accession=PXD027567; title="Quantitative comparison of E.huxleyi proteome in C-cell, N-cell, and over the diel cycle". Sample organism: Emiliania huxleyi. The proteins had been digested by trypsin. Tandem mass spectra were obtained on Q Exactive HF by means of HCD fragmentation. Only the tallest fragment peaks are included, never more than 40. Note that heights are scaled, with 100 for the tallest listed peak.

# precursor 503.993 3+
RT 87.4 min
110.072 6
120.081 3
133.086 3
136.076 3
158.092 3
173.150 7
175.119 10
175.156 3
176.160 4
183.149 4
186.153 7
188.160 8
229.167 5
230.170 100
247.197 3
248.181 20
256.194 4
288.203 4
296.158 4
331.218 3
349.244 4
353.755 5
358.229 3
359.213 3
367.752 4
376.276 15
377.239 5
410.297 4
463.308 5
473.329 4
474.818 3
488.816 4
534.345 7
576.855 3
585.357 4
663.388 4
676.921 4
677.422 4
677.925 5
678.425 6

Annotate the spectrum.
376.276 y1, 463.308 y2, 534.345 y3, 663.388 y4, 377.239 b1, 367.752 b2(2+), 488.816 b4(2+), 349.244 a1, 120.081 imm. F, 230.170 intact tag

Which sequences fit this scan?
(+229.16)-FK(+229.16)IEASK(+229.16) (0.99)

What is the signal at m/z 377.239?
The ion observed at m/z 377.239 is b1. It represents the first residue (F), charge 1+.

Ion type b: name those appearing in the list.
b1, b2 and b4.